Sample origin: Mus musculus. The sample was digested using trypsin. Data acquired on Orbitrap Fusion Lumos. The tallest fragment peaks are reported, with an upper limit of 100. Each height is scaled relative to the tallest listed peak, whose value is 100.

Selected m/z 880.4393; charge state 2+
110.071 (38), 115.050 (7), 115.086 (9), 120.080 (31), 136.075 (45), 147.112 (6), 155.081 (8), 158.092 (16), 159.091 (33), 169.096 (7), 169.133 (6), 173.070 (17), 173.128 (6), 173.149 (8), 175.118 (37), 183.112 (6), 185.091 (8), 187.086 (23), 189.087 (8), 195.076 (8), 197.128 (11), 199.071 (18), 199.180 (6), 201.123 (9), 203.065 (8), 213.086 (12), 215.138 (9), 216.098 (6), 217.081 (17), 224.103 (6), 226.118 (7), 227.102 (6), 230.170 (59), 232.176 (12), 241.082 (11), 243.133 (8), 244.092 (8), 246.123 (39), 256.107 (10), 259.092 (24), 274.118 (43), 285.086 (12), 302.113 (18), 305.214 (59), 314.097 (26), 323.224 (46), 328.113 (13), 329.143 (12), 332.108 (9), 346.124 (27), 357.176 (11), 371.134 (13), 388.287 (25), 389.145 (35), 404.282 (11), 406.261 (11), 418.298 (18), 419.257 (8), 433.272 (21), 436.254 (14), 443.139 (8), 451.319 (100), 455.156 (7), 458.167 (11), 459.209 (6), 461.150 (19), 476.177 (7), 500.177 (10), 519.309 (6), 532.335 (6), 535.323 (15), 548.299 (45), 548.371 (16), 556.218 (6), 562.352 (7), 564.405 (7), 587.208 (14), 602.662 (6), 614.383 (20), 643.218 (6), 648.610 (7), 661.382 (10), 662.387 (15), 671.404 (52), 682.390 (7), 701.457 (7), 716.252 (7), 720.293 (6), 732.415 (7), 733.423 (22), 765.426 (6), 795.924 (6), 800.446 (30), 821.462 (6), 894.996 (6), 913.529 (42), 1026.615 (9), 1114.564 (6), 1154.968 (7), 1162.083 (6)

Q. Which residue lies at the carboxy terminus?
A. Lysine (K)

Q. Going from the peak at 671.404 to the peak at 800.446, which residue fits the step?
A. Subtraction gives 129.042, which matches the residue mass of glutamate (E) (129.043).

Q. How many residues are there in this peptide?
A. 12 residues in total.

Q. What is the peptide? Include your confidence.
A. SWDSEEILEGYK[TMTpro] (almost certain, 99%)

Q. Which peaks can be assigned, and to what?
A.
ion	m/z
y1	451.32
y2	614.38
y3	671.40
y4	800.45
y5	913.53
y6	1026.62
b2	274.12
b3	389.15
b4	476.18
b2-H2O	256.11
b3-H2O	371.13
b4-H2O	458.17
b5-H2O	587.21
b6-H2O	716.25
a2	246.12
internal DSE-H2O	314.10
internal SEE-H2O	328.11
internal DSE	332.11
internal SEE	346.12
internal SEEI	459.21
internal DSEE	461.15
immonium Y	136.08
immonium W	159.09
tag ion	305.21

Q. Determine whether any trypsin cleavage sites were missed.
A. None.

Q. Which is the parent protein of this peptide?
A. Asparagine--tRNA ligase, cytoplasmic (Nars1, Q8BP47), residues 490 to 501.

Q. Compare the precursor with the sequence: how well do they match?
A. Calculation gives m/z 880.4391, hence an error of +0.2 ppm.

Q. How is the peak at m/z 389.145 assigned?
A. It is b3 at m/z 389.145: the first 3 residues (SWD), charge 1+.